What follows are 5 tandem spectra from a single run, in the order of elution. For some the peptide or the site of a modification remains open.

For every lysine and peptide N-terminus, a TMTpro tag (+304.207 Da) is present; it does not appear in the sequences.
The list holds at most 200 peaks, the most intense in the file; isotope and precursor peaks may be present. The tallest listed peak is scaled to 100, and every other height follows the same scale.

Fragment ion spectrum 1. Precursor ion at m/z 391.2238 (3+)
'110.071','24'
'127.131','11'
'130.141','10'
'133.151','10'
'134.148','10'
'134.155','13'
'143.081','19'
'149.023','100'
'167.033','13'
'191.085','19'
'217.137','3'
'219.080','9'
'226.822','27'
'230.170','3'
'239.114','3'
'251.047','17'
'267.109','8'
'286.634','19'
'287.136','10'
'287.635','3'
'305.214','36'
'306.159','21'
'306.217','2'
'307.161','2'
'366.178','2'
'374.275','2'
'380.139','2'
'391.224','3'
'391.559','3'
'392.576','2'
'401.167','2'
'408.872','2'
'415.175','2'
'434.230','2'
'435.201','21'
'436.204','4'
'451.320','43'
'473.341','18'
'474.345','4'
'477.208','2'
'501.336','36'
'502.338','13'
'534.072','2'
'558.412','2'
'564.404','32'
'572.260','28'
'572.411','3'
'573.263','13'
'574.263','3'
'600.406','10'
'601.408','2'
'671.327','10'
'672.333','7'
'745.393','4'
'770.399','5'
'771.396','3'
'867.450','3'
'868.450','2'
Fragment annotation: no ion series assigned
Suggested sequence: unknown

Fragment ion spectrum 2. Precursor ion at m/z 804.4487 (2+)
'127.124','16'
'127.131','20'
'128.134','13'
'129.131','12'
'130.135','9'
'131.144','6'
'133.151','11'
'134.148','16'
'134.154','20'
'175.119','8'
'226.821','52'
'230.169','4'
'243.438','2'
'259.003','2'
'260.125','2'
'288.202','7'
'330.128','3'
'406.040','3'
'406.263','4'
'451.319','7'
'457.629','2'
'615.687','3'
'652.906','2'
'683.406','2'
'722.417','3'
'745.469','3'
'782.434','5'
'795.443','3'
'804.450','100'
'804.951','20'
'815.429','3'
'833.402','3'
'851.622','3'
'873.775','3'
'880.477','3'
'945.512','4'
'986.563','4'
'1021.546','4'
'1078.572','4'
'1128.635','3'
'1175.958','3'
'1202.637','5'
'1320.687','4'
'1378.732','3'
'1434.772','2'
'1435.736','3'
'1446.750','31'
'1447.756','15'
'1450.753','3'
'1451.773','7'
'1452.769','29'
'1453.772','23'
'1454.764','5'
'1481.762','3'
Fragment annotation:
mz,ion
175.12,y1 +R
288.20,y2 +L
986.56,y9
1202.64,y11 +SE
406.26,b1 +T
1021.55,b7
1078.57,b8 +G
1320.69,b10 +LE
683.41,y6-NH3
795.44,p-H2O++
804.45,p++
127.12,reporter ion
127.13,reporter ion
128.13,reporter ion
129.13,reporter ion
130.14,reporter ion
131.14,reporter ion
133.15,reporter ion
134.15,reporter ion
134.15,reporter ion
804.95,p++ 13C
Suggested sequence: TSETNALGLELR
Confidence: probable

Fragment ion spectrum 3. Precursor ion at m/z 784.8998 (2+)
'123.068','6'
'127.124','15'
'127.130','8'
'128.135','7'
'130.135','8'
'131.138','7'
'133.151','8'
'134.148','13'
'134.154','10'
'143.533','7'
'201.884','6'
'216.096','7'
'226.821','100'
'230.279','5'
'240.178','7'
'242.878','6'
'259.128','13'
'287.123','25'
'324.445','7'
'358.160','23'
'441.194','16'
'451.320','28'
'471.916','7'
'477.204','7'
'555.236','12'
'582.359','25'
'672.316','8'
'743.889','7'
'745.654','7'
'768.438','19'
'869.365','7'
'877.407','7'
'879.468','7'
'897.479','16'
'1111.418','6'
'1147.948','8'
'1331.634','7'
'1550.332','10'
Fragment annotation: no ion series assigned
Suggested sequence: unassigned

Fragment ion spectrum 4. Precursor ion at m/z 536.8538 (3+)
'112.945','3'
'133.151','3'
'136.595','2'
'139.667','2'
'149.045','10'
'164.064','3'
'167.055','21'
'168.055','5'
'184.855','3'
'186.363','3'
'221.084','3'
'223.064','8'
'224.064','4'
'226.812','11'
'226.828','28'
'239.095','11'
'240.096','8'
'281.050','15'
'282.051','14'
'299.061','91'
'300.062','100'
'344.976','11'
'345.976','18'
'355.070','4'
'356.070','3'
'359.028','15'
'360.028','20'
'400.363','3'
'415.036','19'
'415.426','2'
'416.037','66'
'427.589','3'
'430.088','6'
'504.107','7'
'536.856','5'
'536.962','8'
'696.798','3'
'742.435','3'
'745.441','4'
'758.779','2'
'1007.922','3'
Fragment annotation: no ion series assigned
Suggested sequence: not identified

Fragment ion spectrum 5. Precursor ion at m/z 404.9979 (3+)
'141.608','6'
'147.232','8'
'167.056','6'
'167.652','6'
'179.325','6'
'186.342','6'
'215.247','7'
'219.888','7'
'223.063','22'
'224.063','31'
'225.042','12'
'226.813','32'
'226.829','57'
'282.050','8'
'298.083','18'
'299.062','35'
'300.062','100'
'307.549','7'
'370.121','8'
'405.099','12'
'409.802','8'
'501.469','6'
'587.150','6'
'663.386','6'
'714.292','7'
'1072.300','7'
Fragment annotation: no ion series assigned
Suggested sequence: unassigned

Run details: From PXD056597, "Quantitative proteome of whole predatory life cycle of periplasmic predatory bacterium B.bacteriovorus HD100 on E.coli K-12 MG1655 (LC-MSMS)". The sample originates from Bdellovibrio bacteriovorus HD100. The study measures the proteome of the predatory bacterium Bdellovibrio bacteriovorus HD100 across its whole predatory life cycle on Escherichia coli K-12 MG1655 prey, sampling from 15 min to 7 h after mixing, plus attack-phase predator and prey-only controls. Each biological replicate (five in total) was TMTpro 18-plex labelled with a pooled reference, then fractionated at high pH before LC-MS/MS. Experimental condition: strain: HD100 and K-12 MG1655; material: cell pellet; genotype: wild type; medium: Ca/HEPES buffer. Proteins were subjected to digestion with trypsin. The experiment used Orbitrap Fusion Lumos as its mass spectrometer.